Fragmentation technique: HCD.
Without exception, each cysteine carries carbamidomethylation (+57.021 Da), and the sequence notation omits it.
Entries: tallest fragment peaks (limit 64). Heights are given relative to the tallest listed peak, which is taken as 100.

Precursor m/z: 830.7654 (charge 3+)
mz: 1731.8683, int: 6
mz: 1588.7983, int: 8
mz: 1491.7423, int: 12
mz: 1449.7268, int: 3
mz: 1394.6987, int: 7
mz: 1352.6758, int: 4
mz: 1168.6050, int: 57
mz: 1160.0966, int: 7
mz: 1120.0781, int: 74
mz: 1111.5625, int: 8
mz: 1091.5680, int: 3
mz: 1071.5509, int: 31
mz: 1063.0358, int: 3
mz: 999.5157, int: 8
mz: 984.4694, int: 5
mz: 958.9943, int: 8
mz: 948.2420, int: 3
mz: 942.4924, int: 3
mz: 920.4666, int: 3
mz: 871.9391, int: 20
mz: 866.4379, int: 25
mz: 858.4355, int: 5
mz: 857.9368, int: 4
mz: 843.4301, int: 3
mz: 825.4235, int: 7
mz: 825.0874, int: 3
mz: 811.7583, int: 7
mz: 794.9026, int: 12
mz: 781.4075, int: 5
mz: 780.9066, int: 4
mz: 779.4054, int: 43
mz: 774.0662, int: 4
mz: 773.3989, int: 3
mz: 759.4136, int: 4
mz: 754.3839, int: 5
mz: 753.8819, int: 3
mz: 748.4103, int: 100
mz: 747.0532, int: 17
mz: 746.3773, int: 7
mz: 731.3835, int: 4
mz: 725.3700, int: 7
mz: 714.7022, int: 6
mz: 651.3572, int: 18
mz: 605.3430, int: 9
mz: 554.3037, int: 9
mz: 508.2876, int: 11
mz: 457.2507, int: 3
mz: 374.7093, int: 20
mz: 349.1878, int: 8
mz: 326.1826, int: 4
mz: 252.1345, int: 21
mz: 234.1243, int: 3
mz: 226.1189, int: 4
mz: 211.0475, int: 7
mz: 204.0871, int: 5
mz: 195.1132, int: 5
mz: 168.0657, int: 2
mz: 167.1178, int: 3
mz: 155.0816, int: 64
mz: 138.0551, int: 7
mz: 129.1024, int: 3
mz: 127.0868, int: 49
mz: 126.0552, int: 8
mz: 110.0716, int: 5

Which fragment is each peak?
ion	m/z
imm. H	110.0716
a2+	127.0868
b2+	155.0816
internal PP-CO	167.1178
internal PP	195.1132
internal PQ	226.1189
b3-H2O+	234.1243
b3+	252.1345
y6++	326.1826
b4+	349.1878
y7++	374.7093
y4+	457.2507
internal PPQGK	508.2876
y5+	554.3037
internal PPPQGK	605.3430
y6+	651.3572
y14++	725.3700
y7-NH3+	731.3835
y22+++	747.0532
y7+	748.4103
y15++	753.8819
y15++ M+1	754.3839
b8+	759.4136
y23+++	779.4054
b17-NH3++	794.9026
y24+++	811.7583
p-NH3+++	825.0874
p-NH3+++ M+1	825.4235
y17++	866.4379
b18++	871.9391
b19++	920.4666
y9+	942.4924
y19++	958.9943
y10+	999.5157
y21-NH3++	1063.0358
y21++	1071.5509
y22-NH3++	1111.5625
y22++	1120.0781
y23-NH3++	1160.0966
y23++	1168.6050
y13+	1352.6758
y14+	1449.7268
b17-NH3+	1588.7983
y17+	1731.8683

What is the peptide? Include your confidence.
- GPPPPQGKPQGPPQQGGHPPPPQGR, 0.99